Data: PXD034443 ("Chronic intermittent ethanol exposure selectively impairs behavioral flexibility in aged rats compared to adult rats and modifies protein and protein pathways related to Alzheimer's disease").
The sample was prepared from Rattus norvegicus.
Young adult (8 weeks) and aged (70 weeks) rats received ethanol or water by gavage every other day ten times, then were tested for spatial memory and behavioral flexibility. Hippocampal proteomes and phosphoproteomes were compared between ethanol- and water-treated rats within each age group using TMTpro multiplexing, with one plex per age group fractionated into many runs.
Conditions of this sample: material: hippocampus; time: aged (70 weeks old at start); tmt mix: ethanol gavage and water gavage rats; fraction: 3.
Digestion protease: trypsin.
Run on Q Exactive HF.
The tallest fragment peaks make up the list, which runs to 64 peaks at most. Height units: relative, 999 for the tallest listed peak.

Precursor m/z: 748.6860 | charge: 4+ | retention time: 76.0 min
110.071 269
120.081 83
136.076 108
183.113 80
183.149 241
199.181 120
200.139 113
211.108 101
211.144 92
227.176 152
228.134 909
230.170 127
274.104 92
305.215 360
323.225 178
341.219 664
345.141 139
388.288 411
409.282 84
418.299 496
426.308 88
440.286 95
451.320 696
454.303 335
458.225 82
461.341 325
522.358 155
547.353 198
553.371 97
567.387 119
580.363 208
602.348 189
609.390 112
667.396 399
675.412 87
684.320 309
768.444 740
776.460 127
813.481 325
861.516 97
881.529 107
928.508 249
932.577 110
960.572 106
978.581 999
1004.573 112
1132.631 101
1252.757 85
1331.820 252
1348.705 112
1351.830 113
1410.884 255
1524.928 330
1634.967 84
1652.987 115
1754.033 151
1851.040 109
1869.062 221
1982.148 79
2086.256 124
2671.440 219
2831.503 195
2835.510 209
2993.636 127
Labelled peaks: internal PI-CO (183.149), internal II-CO (199.181), a2 (200.139), b2-NH3 (211.108), internal PI (211.144), internal II (227.176), b2 (228.134), internal SEG (274.104), whole tag (305.215), b3 (341.219), internal DTQ (345.141), a4 (426.308), y1 (451.320), b4 (454.303), internal IDTQ (458.225), internal NK[TMTpro] (547.353), b5 (567.387), y2 (580.363), y3 (667.396), internal QNK[TMTpro] (675.412), y4 (768.444), internal TQNK[TMTpro] (776.460), y5 (881.529), y6-H2O (960.572), y6 (978.581), y7 (1410.884), y8 (1524.928), y9-H2O (1634.967), y9 (1652.987), y10 (1754.033), y11-H2O (1851.040), y11 (1869.062), y12 (1982.148)
Candidates:
1. LNIIIVSEGAIDTQNK[TMTpro]PITSEK[TMTpro] (secure)
Calculated mass: 2990.7149 Da; Mass error: -0.0 ppm; Cleavages seen: 16 of 21; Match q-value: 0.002; Protein match: ATP-dependent 6-phosphofructokinase, platelet type (Pfkp, P47860); Measured neutral mass: 2990.715 Da